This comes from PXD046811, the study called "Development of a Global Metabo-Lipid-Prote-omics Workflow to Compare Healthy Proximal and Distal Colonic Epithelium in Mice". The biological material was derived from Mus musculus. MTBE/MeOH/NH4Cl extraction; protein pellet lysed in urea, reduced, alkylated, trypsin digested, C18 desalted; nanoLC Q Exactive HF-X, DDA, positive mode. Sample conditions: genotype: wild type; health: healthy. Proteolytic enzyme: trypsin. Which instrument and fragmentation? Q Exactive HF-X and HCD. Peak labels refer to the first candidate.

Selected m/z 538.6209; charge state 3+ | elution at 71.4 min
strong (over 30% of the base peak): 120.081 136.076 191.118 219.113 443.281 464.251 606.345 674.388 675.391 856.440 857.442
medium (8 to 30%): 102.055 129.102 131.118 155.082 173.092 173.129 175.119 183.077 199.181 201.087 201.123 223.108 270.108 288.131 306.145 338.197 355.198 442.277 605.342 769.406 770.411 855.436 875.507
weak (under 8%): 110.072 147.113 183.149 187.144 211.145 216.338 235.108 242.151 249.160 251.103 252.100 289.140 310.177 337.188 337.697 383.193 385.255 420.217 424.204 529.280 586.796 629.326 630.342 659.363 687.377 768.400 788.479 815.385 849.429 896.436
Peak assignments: 147.113: y(1) +K, 310.177: y(2) +Y, 896.436: y(7), 586.796: y(9)++ +YI, 242.151: b(2) +LQ, 129.102: y(1)-H2O, 102.055: imm. E, 136.076: imm. Y
Likeliest peptide: LQSIYIEEAEKYK
Confidence in the match: 90%
Modifications: none
Precursor mass error: +3.7 ppm
Intensity explained: 8%
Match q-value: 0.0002
From protein: Microtubule-associated tumor suppressor 1 homolog (Mtus1, Q5HZI1)
Position in protein: 958-970
Observed mass: 1612.841 Da
Residues the ladder does not order: L1-Q2, S3-I4, Y5-I6, E7-K11
Likely also present: AFSYYGPLR (2+), giving 175.119: y(1), 219.113: b(2), 306.145: b(3), 385.255: y(3), 442.277: y(4), 605.342: y(5), 768.400: y(6), 855.436: y(7)